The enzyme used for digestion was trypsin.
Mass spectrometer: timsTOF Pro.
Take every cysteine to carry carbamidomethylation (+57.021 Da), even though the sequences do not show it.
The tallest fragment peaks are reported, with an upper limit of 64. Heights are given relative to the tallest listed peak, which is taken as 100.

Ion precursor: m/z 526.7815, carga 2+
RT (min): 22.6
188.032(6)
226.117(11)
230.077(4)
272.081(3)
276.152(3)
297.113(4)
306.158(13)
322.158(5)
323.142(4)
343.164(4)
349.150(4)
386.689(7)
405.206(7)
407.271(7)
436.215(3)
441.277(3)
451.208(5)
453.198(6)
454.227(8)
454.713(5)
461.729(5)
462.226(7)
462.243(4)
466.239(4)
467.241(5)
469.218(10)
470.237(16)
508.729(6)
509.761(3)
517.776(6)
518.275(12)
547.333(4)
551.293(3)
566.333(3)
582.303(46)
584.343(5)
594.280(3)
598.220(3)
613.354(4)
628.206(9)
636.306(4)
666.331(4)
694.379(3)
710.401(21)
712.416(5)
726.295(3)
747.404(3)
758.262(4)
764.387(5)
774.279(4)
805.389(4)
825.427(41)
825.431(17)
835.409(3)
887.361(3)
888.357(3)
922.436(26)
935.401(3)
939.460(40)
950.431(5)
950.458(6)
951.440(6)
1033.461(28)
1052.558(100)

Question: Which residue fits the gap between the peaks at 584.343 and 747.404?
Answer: It works out to 163.061, which fits tyrosine (Y) (residue mass 163.063).

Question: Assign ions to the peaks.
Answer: y2 +MR (306.158) | y3 +Y (469.218) | y4 +I (582.303) | y5 +K (710.401) | y6 +D (825.427) | y7 +N (939.460) | y7^2+ (470.237) | b3 +LND (343.164) | b5 +KI (584.343) | b6 +Y (747.404) | y3-18 (451.208) | y7-17 (922.436) | y7-17^2+ (461.729) | b4-17 (454.227) | b5-18 (566.333) | p-18^2+ (517.776) | p-17^2+ (518.275) | p (1052.558) | int ND (230.077)

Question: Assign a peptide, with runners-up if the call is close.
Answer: LNDKIYMR, probability 99%

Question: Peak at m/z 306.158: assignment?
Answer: The ion observed at m/z 306.158 is y2. It represents the last 2 residues (MR), charge 1+.